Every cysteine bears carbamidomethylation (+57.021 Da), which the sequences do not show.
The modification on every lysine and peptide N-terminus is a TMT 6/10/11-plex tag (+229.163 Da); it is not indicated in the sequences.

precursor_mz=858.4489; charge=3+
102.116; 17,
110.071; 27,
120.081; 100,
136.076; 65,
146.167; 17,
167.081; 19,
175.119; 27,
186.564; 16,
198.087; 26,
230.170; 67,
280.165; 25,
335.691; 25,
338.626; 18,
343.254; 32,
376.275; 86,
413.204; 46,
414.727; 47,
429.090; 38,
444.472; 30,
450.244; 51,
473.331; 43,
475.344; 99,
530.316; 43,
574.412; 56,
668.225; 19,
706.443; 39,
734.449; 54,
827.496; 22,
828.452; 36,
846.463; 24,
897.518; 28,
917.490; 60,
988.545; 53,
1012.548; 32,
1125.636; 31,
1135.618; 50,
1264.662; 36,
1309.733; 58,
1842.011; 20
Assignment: NSVTGGTAAFEPSLDYCVVK
ID confidence: near certain, 99%
Not ruled out: none
Modified residues: only the fixed ones; Formula: C108[13C]8H183N25[15N]2O36S; Monoisotopic mass: 2572.3249 Da; Precursor error: -0.0 ppm; Matched intensity: 61%; Backbone bonds with an ion: 13 of 19; Protein: Multifunctional protein CAD (Cad, A0A8I5ZMM2); Protein's organism: Rattus norvegicus; Stretches of unproven order: N1-V3, T4-T7, P12-S13
Interpreted peaks: 120.081 [imm(F)] | 136.076 [imm(Y)] | 376.275 [y1] | 413.204 [PSLD internal] | 475.344 [y2] | 530.316 [b3] | 574.412 [y3] | 734.449 [y4] | 828.452 [b7-18] | 846.463 [b7] | 897.518 [y5] | 917.490 [b8] | 988.545 [b9] | 1012.548 [y6] | 1125.636 [y7] | 1135.618 [b10] | 1264.662 [b11] | 1309.733 [y9]

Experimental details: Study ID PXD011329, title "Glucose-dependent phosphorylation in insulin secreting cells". The material is from Rattus norvegicus. Sample details: strain: INS-1E; material: cell lysate; medium: Krebs-Ringer bicarbonate HEPES buffer; multiplexed conditions: high glucose 16.7 mM and low glucose 2.5 mM at 5, 30 and 60 min. Peptides were generated by digestion with trypsin. The mass spectrometer was LTQ Orbitrap Elite.